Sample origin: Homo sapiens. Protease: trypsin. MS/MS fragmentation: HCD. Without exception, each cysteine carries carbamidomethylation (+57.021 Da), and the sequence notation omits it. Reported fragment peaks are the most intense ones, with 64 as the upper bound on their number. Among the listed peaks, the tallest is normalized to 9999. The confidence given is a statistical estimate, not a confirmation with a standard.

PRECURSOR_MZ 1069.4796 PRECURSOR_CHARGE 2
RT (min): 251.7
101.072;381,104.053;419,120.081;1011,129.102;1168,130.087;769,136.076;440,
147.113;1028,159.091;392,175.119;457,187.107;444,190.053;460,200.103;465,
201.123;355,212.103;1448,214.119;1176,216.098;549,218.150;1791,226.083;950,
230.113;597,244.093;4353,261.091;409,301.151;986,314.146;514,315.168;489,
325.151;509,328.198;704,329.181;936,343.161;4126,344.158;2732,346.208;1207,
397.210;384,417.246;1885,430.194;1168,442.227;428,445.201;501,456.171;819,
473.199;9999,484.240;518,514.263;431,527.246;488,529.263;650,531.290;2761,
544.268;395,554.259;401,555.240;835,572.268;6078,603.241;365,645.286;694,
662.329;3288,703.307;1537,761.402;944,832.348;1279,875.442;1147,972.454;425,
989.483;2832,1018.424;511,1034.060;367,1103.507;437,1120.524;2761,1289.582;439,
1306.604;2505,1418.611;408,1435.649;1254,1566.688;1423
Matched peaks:
* 147.113 = y1 +K
* 218.150 = y2 +A
* 346.208 = y3 +Q
* 417.246 = y4 +A
* 531.290 = y5 +N
* 662.329 = y6 +M
* 761.402 = y7 +V
* 875.442 = y8 +N
* 989.483 = y9 +N
* 1120.524 = y10 +M
* 1306.604 = y11 +W
* 1435.649 = y12 +E
* 1566.688 = y13 +M
* 230.113 = b2 +(+43.01)-SV
* 344.158 = b3 +N
* 473.199 = b4 +E
* 572.268 = b5 +V
* 703.307 = b6 +M
* 832.348 = b7 +E
* 1018.424 = b8 +W
* 129.102 = y1-H2O
* 130.087 = y1-NH3
* 201.123 = y2-NH3
* 328.198 = y3-H2O
* 329.181 = y3-NH3
* 514.263 = y5-NH3
* 972.454 = y9-NH3
* 1103.507 = y10-NH3
* 1289.582 = y11-NH3
* 645.286 = y11-NH3^2
* 1418.611 = y12-NH3
* 212.103 = b2-H2O
* 456.171 = b4-NH3
* 554.259 = b5-H2O
* 555.240 = b5-NH3
* 445.201 = a4
* 200.103 = internal AQ
* 214.119 = internal VN
* 216.098 = internal NE-CO
* 226.083 = internal NE-H2O
* 244.093 = internal NE
* 261.091 = internal ME
* 314.146 = internal NAQ
* 325.151 = internal VNE-H2O
* 343.161 = internal VNE
* 442.227 = internal VNEV
* 101.072 = immonium Q
* 104.053 = immonium M
* 159.091 = immonium W
Putative peptide: (+43.01)-SVNEVMEWMNNVMNAQAK
How sure: confident
Modifications: carbamylation on the N-terminus
Elemental formula: C88H140N26O30S3
Calculated monoisotopic mass: 2136.9391 Da
Precursor error: +2.6 ppm
Share of listed intensity explained: 89%
From protein: Heat shock protein 105 kDa (HSPH1, Q92598)
Position in protein: 754-771
Measured neutral mass: 2136.945 Da
Order taken from the database: S1-V2